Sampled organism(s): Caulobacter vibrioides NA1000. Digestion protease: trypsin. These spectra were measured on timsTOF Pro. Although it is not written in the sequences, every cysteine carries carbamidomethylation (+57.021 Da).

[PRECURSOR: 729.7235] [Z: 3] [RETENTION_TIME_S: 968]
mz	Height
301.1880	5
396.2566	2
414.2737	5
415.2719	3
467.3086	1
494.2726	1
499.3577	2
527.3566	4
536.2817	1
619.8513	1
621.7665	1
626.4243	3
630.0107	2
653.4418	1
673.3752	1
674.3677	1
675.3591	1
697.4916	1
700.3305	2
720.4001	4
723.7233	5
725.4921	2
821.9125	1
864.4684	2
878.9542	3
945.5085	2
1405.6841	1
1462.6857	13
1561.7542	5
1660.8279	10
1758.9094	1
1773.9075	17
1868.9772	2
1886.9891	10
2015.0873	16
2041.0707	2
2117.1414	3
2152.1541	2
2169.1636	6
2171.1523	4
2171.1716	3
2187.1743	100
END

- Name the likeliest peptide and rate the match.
  1) ATKIIVVGHTDTSGSPKYNAK (90%)

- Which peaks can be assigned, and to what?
  b3 (301.1880); b4-H2O (396.2566); b4 (414.2737); a5 (499.3577); b5 (527.3566); b6 (626.4243); y6 (720.4001); precursor-H2O+++ (723.7233); b7 (725.4921); y16-H2O++ (821.9125); y8 (864.4684); y17-NH3++ (878.9542); y13 (1405.6841); y14 (1462.6857); y15 (1561.7542); y16 (1660.8279); y17 (1773.9075); y18-H2O (1868.9772); y18 (1886.9891); y19 (2015.0873); b20 (2041.0707); precursor (2187.1743)

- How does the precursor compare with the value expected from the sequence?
  -9.5 ppm, based on a calculated m/z of 729.7305.

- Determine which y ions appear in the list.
  y6, y8, y13, y14, y15, y16, y17, y18 and y19.